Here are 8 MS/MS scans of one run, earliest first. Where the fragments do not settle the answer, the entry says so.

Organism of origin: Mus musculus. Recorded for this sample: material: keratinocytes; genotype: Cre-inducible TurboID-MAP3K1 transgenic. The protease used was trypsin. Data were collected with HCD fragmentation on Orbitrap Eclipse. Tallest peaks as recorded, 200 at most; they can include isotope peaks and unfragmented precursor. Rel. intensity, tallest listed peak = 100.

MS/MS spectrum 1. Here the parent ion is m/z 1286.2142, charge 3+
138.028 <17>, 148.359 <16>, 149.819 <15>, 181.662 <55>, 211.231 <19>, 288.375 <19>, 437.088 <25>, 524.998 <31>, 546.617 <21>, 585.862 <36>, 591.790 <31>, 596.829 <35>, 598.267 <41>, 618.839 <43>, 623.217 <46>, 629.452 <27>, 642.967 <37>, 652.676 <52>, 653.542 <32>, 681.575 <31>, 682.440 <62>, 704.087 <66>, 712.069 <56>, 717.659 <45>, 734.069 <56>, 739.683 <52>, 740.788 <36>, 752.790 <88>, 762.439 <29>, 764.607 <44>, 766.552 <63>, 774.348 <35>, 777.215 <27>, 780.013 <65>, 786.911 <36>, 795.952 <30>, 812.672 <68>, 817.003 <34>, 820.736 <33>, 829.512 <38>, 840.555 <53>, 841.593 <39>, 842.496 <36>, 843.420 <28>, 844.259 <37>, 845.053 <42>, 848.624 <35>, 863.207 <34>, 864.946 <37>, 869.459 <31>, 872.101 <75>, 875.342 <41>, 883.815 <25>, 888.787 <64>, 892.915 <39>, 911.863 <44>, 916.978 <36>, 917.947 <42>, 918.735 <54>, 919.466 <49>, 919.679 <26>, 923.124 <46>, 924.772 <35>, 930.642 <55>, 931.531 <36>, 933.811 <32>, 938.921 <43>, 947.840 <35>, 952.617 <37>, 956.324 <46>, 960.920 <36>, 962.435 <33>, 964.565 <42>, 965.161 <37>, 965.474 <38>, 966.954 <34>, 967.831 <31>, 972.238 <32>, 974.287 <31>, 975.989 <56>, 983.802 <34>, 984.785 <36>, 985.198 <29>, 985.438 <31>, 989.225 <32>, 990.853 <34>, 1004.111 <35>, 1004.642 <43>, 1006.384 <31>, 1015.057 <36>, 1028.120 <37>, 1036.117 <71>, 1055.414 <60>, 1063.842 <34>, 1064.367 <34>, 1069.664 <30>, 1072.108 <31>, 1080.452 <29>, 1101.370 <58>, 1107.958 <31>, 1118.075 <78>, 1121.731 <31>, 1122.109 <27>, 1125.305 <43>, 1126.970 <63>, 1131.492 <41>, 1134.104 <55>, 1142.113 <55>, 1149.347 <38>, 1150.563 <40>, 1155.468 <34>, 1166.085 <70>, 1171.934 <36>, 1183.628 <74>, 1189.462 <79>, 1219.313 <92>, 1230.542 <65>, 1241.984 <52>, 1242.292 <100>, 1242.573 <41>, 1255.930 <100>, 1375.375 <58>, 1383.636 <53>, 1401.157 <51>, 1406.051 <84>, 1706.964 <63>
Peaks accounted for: nothing assigned
Interpretation: unknown

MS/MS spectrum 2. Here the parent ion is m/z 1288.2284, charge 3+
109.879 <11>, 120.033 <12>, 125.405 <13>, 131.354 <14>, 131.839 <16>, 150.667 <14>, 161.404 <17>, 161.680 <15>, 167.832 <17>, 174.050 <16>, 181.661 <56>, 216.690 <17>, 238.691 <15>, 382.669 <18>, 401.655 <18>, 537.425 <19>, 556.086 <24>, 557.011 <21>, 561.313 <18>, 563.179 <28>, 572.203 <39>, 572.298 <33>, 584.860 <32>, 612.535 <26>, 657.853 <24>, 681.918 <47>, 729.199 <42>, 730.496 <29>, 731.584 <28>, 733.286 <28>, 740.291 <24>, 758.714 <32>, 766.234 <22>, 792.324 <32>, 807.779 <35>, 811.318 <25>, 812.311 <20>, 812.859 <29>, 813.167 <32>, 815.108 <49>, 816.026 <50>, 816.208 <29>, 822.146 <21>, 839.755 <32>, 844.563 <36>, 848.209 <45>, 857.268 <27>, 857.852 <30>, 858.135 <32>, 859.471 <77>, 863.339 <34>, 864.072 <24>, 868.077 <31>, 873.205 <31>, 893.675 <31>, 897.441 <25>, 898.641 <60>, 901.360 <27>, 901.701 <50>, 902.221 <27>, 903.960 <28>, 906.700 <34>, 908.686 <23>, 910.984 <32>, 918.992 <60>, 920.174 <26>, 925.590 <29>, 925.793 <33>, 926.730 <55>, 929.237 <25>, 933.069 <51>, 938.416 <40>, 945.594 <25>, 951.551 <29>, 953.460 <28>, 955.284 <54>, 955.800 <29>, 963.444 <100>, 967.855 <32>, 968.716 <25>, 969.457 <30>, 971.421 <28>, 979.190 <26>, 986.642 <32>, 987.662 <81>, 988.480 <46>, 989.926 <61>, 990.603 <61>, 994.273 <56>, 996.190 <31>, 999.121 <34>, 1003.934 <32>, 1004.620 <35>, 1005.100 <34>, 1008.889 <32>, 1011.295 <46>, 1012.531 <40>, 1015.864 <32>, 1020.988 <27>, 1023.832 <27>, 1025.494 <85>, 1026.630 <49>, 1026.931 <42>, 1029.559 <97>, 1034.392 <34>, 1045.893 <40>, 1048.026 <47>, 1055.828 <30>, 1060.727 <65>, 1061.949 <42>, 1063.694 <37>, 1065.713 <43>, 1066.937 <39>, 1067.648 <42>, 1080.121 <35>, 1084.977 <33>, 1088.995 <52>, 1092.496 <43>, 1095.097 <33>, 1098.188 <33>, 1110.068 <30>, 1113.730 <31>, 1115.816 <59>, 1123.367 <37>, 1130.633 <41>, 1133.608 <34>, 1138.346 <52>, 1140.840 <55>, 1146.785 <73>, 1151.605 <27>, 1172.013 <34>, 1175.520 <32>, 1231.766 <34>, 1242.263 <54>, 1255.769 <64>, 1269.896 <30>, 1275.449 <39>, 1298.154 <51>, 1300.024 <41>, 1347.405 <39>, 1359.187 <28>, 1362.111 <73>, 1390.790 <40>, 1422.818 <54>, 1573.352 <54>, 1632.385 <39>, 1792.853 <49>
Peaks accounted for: nothing assigned
Interpretation: no reliable match

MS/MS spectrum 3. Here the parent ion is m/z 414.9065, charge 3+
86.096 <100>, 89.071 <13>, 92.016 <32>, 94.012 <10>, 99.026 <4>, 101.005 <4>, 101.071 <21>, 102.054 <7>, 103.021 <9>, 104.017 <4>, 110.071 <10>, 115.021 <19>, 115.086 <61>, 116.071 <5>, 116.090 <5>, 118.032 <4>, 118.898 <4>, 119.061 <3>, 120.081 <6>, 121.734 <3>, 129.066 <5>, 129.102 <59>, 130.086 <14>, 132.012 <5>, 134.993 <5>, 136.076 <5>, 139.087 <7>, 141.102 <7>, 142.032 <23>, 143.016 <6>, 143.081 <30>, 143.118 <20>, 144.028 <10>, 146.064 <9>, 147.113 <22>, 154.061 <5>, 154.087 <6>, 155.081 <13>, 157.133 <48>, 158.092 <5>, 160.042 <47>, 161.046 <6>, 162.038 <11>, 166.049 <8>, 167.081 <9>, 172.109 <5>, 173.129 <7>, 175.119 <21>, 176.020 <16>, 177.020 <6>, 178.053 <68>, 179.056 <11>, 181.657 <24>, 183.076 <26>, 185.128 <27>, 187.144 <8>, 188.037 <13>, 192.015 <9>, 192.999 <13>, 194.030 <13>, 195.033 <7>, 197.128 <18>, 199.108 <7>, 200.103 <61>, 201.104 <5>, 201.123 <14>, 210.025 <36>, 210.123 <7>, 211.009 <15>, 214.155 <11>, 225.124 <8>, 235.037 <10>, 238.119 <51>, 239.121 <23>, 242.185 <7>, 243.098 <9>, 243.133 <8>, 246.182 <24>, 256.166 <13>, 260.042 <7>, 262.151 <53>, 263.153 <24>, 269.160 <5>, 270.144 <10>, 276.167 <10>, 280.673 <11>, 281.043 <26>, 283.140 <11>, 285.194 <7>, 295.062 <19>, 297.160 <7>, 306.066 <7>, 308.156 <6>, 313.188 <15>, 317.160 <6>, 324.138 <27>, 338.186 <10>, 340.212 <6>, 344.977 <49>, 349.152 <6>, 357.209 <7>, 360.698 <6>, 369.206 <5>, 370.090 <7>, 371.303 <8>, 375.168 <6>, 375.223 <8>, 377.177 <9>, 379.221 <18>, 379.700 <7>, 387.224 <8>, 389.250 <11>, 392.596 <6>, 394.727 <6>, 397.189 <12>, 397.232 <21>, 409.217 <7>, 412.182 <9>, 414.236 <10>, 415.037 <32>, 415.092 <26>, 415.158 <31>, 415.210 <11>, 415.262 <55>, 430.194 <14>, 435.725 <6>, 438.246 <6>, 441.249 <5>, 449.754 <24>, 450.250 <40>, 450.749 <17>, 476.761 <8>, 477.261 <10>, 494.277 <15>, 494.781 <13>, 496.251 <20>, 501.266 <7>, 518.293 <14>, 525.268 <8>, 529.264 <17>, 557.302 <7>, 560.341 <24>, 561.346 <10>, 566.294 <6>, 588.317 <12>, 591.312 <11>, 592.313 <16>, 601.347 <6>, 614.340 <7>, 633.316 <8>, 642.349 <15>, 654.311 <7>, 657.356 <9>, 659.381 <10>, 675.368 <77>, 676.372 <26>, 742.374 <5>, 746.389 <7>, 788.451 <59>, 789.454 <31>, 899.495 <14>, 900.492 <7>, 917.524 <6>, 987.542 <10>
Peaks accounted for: nothing assigned
Interpretation: not identified

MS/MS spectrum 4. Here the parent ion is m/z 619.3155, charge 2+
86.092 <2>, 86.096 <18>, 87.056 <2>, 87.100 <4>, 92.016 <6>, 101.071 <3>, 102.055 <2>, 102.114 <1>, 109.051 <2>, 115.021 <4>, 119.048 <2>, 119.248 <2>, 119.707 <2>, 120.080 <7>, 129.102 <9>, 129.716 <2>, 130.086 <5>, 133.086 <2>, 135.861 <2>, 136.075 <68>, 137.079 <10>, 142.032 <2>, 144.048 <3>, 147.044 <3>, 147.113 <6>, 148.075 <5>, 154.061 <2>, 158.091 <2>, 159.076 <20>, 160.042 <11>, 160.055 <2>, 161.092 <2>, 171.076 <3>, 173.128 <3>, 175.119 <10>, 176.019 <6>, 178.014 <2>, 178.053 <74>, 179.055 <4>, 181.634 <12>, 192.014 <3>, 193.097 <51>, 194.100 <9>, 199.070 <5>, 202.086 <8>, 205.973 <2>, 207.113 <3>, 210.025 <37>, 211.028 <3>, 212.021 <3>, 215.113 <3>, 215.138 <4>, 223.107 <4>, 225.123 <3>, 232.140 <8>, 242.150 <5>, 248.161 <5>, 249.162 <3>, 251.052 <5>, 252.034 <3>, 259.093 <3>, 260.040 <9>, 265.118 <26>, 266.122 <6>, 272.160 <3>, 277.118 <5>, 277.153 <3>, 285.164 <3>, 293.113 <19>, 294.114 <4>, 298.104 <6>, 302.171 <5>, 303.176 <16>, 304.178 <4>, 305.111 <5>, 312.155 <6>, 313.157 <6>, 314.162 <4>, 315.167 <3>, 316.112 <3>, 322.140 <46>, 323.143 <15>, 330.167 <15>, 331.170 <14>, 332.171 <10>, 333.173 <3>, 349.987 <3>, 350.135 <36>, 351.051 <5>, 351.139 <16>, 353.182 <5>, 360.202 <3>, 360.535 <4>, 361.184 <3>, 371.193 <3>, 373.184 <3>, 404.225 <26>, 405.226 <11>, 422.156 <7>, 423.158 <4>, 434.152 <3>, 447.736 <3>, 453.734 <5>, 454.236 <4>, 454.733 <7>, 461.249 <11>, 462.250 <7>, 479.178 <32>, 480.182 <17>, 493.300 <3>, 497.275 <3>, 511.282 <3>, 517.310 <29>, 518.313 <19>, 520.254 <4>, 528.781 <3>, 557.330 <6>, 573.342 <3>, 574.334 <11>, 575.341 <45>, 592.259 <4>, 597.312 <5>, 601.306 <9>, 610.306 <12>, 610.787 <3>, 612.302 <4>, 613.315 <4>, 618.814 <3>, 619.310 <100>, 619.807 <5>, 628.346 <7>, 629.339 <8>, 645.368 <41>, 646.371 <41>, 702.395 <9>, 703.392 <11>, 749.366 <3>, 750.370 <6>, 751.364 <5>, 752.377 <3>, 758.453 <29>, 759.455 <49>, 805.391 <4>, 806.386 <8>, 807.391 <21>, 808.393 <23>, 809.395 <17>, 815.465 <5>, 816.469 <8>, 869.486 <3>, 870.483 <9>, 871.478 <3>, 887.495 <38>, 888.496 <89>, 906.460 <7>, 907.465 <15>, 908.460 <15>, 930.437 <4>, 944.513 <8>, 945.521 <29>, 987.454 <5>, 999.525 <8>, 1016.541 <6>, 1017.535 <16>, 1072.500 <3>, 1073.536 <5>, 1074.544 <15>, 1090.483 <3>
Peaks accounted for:
immonium L/I 86.096
immonium L/I 13C 87.100
immonium E 102.055
y(1)-H2O 129.102
y(1)-NH3 130.086
immonium Y 136.075
immonium Y 13C 137.079
y(1) 147.113
a(2) 265.118
a(2) 13C 266.122
b(2) 293.113
b(2) 13C 294.114
y(3) 404.225
y(3) 13C 405.226
b(3) 422.156
y(8)-H2O^2 528.781
prec-H2O^2 610.306
y(5) 703.392
y(6) 816.469
y(7) 945.521
y(8) 1074.544
Interpretation: YEELLWAWK
Estimated confidence: 0.95
Precursor mass error: -1.2 ppm; Share of listed intensity explained: 17%

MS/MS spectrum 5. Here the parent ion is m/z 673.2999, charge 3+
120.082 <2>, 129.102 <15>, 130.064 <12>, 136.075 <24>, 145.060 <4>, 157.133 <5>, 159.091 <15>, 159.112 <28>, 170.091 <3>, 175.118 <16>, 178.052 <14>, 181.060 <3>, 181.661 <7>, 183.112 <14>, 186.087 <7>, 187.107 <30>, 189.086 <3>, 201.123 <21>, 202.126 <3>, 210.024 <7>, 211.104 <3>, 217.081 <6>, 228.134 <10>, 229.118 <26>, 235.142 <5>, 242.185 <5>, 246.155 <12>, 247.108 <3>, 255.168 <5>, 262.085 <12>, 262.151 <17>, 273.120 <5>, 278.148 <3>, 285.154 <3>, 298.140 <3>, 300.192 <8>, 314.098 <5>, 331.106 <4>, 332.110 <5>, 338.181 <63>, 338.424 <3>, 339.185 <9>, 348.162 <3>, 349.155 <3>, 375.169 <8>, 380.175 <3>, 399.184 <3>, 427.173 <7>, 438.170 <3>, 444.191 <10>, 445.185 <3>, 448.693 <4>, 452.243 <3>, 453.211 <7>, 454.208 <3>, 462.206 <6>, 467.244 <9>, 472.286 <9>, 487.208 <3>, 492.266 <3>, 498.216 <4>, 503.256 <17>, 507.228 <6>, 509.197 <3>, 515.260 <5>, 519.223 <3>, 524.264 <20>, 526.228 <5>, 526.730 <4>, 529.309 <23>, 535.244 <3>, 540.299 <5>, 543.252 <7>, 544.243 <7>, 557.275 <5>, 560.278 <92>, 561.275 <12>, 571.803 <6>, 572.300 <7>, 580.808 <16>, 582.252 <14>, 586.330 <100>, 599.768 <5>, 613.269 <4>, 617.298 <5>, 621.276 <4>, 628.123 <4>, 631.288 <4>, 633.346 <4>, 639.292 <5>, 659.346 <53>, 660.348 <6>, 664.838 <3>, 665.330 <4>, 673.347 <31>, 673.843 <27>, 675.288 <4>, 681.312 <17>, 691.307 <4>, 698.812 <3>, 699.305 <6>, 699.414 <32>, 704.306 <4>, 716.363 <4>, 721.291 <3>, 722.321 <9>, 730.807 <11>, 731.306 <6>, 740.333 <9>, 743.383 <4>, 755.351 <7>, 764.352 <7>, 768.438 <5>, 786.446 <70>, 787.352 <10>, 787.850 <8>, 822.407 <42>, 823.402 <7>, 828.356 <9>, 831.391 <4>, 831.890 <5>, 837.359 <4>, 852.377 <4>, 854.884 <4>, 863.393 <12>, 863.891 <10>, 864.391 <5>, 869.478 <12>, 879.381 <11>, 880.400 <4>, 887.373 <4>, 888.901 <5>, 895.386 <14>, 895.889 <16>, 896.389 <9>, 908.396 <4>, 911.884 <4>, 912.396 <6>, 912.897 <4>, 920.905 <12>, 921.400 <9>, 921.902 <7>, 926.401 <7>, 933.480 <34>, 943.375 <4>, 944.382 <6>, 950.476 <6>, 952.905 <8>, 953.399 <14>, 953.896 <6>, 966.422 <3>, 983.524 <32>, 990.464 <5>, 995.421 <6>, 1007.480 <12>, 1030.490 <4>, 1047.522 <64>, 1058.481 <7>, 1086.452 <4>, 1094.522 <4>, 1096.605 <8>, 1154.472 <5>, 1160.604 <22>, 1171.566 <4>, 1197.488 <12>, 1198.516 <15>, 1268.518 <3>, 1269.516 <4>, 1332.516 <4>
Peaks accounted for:
immonium Y 136.075
y(1) 175.118
a(2) 201.123
a(2) 13C 202.126
b(2)-H2O 211.104
b(2) 229.118
b(3)-H2O 298.140
y(2) 338.181
y(2) 13C 339.185
b(4) 445.185
y(3) 453.211
y(4) 582.252
y(5) 681.312
y(11)-CH4SO^2 698.812
y(11)^2 730.807
y(11)^2 13C 731.306
y(12)-CH4SO^2 755.351
y(6)-CH4SO 764.352
y(12)^2 787.352
y(12)^2 13C 787.850
y(6) 828.356
y(14)-CH4SO^2 863.393
y(14)-CH4SO^2 13C 863.891
y(14)-CH4SO^2 13C2 864.391
y(7)-CH4SO 879.381
y(14)^2 895.386
y(14)^2 13C 895.889
y(14)^2 13C2 896.389
y(15)-CH4SO^2 920.905
y(15)-CH4SO^2 13C 921.400
y(15)-CH4SO^2 13C2 921.902
y(7) 943.375
y(15)-NH3^2 944.382
y(15)^2 952.905
y(15)^2 13C 953.399
y(15)^2 13C2 953.896
b(9)-NH3 1058.481
y(9)-CH4SO 1154.472
y(10)-CH4SO 1268.518
y(10)-CH4SO 13C 1269.516
y(10) 1332.516
Interpretation: LDSELKNM[+15.9949]QDM[+15.9949]VEDYR
Estimated confidence: 0.99
Precursor mass error: +0.5 ppm; Share of listed intensity explained: 24%

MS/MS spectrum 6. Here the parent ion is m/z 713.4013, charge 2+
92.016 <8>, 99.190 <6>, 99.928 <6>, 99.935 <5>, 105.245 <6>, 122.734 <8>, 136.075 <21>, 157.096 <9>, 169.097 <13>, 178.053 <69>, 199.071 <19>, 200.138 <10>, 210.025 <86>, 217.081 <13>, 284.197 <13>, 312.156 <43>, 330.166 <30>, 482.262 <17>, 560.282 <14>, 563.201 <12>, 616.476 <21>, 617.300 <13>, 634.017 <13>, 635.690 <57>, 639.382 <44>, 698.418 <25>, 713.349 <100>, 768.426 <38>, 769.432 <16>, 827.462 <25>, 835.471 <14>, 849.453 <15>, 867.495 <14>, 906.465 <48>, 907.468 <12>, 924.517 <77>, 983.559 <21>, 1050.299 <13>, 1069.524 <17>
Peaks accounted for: nothing assigned
Interpretation: no peptide assigned

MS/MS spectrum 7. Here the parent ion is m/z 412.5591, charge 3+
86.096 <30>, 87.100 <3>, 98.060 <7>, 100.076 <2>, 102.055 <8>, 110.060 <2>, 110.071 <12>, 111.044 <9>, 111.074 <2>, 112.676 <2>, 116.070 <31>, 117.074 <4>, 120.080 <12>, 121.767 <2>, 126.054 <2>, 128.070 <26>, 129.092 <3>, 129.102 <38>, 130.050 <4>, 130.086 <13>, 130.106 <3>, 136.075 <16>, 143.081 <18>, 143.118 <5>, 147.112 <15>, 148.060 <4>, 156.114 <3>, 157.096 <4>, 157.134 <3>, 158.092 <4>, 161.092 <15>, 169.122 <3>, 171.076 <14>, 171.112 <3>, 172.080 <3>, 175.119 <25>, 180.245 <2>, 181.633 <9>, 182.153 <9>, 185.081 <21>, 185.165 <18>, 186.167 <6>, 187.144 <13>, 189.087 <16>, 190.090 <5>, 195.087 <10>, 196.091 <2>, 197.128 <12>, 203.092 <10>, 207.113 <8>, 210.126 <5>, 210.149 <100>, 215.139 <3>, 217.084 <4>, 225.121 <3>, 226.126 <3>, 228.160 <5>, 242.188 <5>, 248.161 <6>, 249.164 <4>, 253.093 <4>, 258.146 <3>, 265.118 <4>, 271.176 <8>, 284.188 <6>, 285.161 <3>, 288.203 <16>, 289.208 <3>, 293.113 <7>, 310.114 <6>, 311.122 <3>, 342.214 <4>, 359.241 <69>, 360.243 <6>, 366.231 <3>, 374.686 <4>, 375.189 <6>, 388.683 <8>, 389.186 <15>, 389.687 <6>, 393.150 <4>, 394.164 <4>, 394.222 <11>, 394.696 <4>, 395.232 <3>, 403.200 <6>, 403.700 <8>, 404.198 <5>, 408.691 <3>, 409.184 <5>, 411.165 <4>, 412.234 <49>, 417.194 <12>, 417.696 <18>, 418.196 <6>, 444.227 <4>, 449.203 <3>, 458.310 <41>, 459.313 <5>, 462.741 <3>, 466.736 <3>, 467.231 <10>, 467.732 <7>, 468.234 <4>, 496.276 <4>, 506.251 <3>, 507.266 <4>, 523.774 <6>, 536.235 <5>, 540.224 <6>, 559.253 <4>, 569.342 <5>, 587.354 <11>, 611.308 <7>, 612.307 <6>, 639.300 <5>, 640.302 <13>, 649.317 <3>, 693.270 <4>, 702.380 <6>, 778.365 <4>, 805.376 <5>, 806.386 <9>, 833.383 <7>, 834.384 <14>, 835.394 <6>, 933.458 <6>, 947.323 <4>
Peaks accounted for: nothing assigned
Interpretation: not identified

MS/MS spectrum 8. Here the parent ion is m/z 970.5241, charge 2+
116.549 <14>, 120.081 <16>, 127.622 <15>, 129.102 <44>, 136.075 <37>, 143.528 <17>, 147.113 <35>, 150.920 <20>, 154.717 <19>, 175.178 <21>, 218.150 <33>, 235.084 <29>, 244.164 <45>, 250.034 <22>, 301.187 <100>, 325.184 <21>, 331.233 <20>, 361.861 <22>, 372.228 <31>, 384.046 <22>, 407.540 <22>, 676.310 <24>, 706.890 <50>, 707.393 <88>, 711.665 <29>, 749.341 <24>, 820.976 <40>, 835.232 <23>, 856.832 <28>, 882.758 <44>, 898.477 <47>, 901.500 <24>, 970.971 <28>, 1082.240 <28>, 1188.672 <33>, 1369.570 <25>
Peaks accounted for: nothing assigned
Interpretation: unassigned